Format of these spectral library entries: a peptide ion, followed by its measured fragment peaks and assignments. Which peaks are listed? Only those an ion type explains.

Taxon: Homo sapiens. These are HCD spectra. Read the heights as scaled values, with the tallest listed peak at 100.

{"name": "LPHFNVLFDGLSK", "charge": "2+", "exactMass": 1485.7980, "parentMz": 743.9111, "msms": {"110.073": [39.4, "imm. H"], "120.082": [7.0, "imm. F"], "129.104": [14.6, "y1-H2O+"], "130.088": [7.7, "y1-NH3+"], "147.114": [14.8, "y1+"], "183.151": [11.5, "a2+"], "207.126": [3.5, "internal-PH-CO"], "211.146": [7.5, "b2+"], "216.136": [10.1, "y2-H2O+"], "234.147": [40.2, "y2+"], "235.121": [27.1, "internal-PH"], "257.142": [20.5, "internal-HF-CO"], "262.121": [3.4, "internal-FN"], "285.137": [34.4, "internal-HF"], "320.127": [3.5, "internal-FDG"], "330.196": [11.8, "b3-H2O+"], "347.233": [3.5, "y3+"], "348.206": [19.0, "b3+"], "361.190": [4.0, "internal-FNV"], "382.193": [3.7, "internal-PHF"], "399.181": [5.6, "internal-HFN"], "404.254": [38.5, "y4+"], "467.281": [3.5, "a4+"], "495.276": [5.6, "b4+"], "498.250": [10.0, "internal-HFNV"], "519.283": [11.8, "y5+"], "595.305": [5.4, "internal-PHFNV"], "609.321": [3.0, "b5+"], "629.839": [8.4, "y11-H2O++"], "630.337": [8.7, "y11-NH3++"], "638.844": [100.0, "y11++"], "666.352": [15.7, "y6+"], "678.366": [3.3, "y12-H2O++"], "678.867": [4.1, "y12-H2O++ isotope"], "680.396": [3.2, "a6+"], "687.370": [30.8, "y12++"], "708.389": [9.0, "b6+"], "734.908": [7.3, "parent-H2O++"], "735.414": [9.4, "parent-H2O++ isotope"], "779.436": [19.1, "y7+"], "821.476": [4.0, "b7+"], "878.505": [10.6, "y8+"], "975.529": [3.2, "y9-NH3+"], "992.550": [35.4, "y9+"], "1083.573": [4.2, "b9+"], "1139.621": [38.3, "y10+"], "1253.683": [3.4, "b11+"], "1276.683": [14.6, "y11+"]}}
Chance of being right: 0.99

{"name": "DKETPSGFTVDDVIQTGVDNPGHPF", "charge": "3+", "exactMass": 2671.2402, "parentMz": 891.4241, "msms": {"101.071": [12.2, "imm. Q"], "110.071": [16.2, "imm. H"], "120.081": [22.8, "imm. F"], "212.102": [14.3, "internal-NP"], "242.152": [13.2, "internal-IQ"], "244.129": [9.5, "b2+"], "263.140": [37.8, "y2+"], "286.138": [7.9, "b5++"], "292.143": [20.5, "internal-PGH"], "330.129": [9.5, "internal-VDD"], "456.212": [10.0, "b4-H2O+"], "474.220": [31.9, "b4+"], "554.274": [63.5, "y5+"], "575.773": [17.7, "y11-H2O++"], "576.259": [7.8, "y11-NH3++"], "632.308": [9.9, "y12-H2O++"], "637.782": [12.1, "b12-H2O++"], "646.788": [40.5, "b12++"], "668.317": [15.9, "y6+"], "682.325": [13.2, "y13-NH3++"], "687.317": [11.0, "b13-H2O++"], "696.322": [21.0, "b13++"], "783.341": [42.4, "y7+"], "862.402": [14.8, "b8+"], "882.422": [26.0, "y8+"], "939.436": [81.7, "y9+"], "945.434": [8.3, "b9-H2O+"], "963.454": [19.8, "b9+"], "1040.482": [89.1, "y10+"], "1062.502": [16.0, "b10+"], "1150.534": [15.9, "y22++"], "1151.521": [44.7, "y11-NH3+"], "1168.547": [49.2, "y11+"], "1274.570": [8.5, "b12-H2O+"], "1281.633": [21.8, "y12+"], "1292.572": [79.9, "b12+"], "1391.636": [100.0, "b13+"], "1504.716": [51.0, "b14+"]}}
Chance of being right: 0.99

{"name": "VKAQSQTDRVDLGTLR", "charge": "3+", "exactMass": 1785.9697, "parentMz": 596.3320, "msms": {"101.072": [4.2, "imm. Q"], "112.087": [2.6, "imm. R-NH3"], "158.093": [3.5, "y1-NH3+"], "175.119": [16.3, "y1+"], "200.104": [11.6, "internal-AQ"], "211.145": [3.4, "b2-NH3+"], "216.098": [2.6, "internal-QS"], "228.171": [8.9, "b2+"], "271.178": [3.1, "y2-NH3+"], "281.198": [2.4, "b3-H2O+"], "299.209": [3.8, "b3+"], "446.274": [5.3, "y4+"], "465.282": [14.1, "y8++"], "559.357": [33.1, "y5+"], "563.309": [13.4, "y15+++"], "563.644": [15.4, "y15+++ isotope"], "573.317": [2.5, "y10++"], "637.349": [3.9, "y11++"], "637.850": [4.0, "y11++ isotope"], "674.383": [5.5, "y6+"], "680.865": [19.8, "y12++"], "735.886": [3.3, "y13-H2O++"], "736.386": [9.6, "y13-NH3++"], "744.893": [20.8, "y13++"], "771.406": [3.6, "y14-H2O++"], "771.904": [6.9, "y14-NH3++"], "773.454": [3.1, "y7+"], "780.412": [100.0, "y14++"], "844.461": [7.7, "y15++"], "1128.602": [3.2, "y10-NH3+"], "1343.686": [2.3, "y12-NH3+"]}}
Chance of being right: 0.99

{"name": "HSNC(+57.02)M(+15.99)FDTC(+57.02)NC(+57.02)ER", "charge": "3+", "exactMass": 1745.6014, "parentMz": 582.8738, "msms": {"110.071": [27.4, "imm. H"], "120.081": [70.9, "imm. F"], "133.043": [26.1, "imm. C(cam)"], "175.119": [19.9, "y1+"], "250.089": [25.1, "b4++"], "263.103": [12.2, "internal-FD"], "323.608": [23.0, "b5++"], "339.141": [10.9, "b3+"], "369.636": [12.8, "y5++"], "464.190": [24.8, "y3+"], "468.664": [11.3, "y7-H2O++"], "499.172": [63.0, "b4+"], "578.234": [63.5, "y4+"], "646.204": [72.6, "b5+"], "738.264": [63.0, "y5+"], "793.270": [17.1, "b6+"], "839.310": [100.0, "y6+"], "908.305": [18.5, "b7+"], "936.325": [27.1, "y7-H2O+"], "954.338": [55.9, "y7+"]}}
Chance of being right: 0.99